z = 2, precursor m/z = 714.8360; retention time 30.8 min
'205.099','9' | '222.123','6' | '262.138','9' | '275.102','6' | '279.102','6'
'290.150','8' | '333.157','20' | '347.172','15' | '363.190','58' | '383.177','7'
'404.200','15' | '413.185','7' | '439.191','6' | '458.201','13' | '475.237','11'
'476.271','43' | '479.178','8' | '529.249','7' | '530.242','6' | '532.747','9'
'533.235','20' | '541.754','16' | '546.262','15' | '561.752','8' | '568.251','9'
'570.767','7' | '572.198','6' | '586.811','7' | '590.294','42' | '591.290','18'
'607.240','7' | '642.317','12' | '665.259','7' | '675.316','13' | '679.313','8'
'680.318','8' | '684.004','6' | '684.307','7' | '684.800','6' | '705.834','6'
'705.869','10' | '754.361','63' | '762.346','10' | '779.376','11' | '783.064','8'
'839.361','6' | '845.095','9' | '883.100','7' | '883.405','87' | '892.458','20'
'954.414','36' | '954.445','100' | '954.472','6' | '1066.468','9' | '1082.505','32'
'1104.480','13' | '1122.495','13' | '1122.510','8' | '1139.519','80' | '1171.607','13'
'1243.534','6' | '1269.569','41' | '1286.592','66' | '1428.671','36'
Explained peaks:
262.14,y2 +DK
363.19,y3 +T
476.27,y4 +I
591.29,y5 +D
754.36,y6 +Y
883.41,y7 +E
954.45,y8 +A
1082.51,y9 +Q
541.75,y9^2
1139.52,y10 +G
1286.59,y11 +F
679.31,y12^2 +A
290.15,b3 +AAF
347.17,b4 +G
475.24,b5 +Q
546.26,b6 +A
675.32,b7 +E
1066.47,b10 +YDI
532.75,y9-H2O^2
533.24,y9-NH3^2
1122.50,y10-NH3
561.75,y10-NH3^2
1269.57,y11-NH3
458.20,b5-NH3
529.25,b6-NH3
705.83,prec-H2O^2
1428.67,prec
205.10,int. FG
333.16,int. FGQ
479.18,int. AEYD
Candidate: AAFGQAEYDITDK
How sure: secure, 99%
Also possible: none found
PTMs: none
Mass error: +0.4 ppm
Share of listed intensity explained: 71%
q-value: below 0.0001
Protein's organism: Caulobacter vibrioides
Precursor neutral mass: 1427.657 Da
Residues the ladder does not order: D12-K13

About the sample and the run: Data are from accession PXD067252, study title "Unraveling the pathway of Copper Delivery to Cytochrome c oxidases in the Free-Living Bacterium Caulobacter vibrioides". The sample is from Caulobacter vibrioides NA1000. Sample conditions: strain: NA1000; material: whole cells. Protease used: trypsin. MS used: timsTOF Pro.